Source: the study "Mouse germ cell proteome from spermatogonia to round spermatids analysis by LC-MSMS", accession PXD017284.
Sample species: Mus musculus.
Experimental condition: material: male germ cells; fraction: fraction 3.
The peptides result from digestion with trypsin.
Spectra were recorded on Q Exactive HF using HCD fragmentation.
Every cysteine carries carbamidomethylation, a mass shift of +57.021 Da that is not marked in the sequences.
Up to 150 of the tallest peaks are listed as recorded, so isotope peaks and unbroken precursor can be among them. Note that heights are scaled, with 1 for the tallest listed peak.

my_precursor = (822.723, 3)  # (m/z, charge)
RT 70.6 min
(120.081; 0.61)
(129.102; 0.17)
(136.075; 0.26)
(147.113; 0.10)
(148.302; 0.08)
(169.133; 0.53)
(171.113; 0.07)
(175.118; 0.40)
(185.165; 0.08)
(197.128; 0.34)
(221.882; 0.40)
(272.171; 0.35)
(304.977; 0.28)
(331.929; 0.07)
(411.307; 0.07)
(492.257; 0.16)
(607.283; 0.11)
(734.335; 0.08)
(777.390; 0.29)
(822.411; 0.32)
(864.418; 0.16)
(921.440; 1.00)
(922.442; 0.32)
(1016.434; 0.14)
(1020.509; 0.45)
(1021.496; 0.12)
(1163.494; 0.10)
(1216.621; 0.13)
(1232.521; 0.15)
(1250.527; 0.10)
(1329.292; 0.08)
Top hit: LSETSHM(+15.99)DVFSPVVGSGIDVMSR
Match confidence: 90%
Monoisotopic mass: 2465.1567 Da
Intensity explained: 67%
Bond coverage: 10 of 22
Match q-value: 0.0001
Labelled peaks: {"120.081": "immonium F", "169.133": "internal PV-CO", "171.113": "internal GI", "175.118": "y1", "197.128": "internal PV", "492.257": "y4", "607.283": "y5", "777.390": "y7", "864.418": "y8", "921.440": "y9", "922.442": "y9 isotope", "1016.434": "b9", "1020.509": "y10", "1163.494": "b10", "1216.621": "y12", "1232.521": "b11-H2O", "1250.527": "b11"}